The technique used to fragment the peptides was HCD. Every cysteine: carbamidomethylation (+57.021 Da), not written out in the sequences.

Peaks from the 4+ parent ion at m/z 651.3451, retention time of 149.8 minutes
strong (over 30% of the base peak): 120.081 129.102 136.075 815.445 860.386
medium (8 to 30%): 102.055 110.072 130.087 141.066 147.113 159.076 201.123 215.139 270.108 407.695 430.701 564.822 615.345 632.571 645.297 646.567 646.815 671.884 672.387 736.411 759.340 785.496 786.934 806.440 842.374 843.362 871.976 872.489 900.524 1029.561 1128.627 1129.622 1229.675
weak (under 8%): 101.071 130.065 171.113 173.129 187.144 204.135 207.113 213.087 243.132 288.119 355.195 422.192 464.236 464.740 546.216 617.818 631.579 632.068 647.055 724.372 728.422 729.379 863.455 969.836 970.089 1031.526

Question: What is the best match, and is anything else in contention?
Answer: KWNTDNTLGTEITVEDQLARGLK, probability 99%

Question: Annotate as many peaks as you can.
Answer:
101.07 → imm. Q
102.06 → imm. E
129.10 → y1-H2O
130.09 → y1-NH3
141.07 → int(GT-H2O)
147.11 → y1
159.08 → int(GT)
171.11 → int(LG)
173.13 → int(TV-CO)
187.14 → int(TL-CO)
201.12 → int(TV)
215.14 → int(TL)
243.13 → int(EI)
270.11 → int(GTE-H2O)
288.12 → int(GTE)
422.19 → b7-NH3²⁺
430.70 → b7²⁺
564.82 → y10²⁺
615.35 → y11²⁺
645.30 → b5
671.88 → y12²⁺
672.39 → y12²⁺ iso1
736.41 → y13²⁺
759.34 → b6
785.50 → y7
786.93 → y14²⁺
806.44 → y15-H2O²⁺
815.45 → y15²⁺
842.37 → b7-H2O
843.36 → b7-NH3
860.39 → b7
871.98 → y16²⁺
900.52 → y8
1029.56 → y9
1128.63 → y10
1229.68 → y11

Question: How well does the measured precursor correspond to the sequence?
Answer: The theoretical value, m/z 651.3422, yields a relative error of +4.4 ppm.

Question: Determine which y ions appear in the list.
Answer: y1, y7, y8, y9, y10, y11, y12, y13, y14, y15 and y16.

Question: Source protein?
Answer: Non-selective voltage-gated ion channel VDAC1 (VDAC1, P21796), residues 74 to 96.

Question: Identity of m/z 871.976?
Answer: m/z 871.976 corresponds to y16²⁺, i.e. the last 16 residues (LGTEITVEDQLARGLK), charge 2+.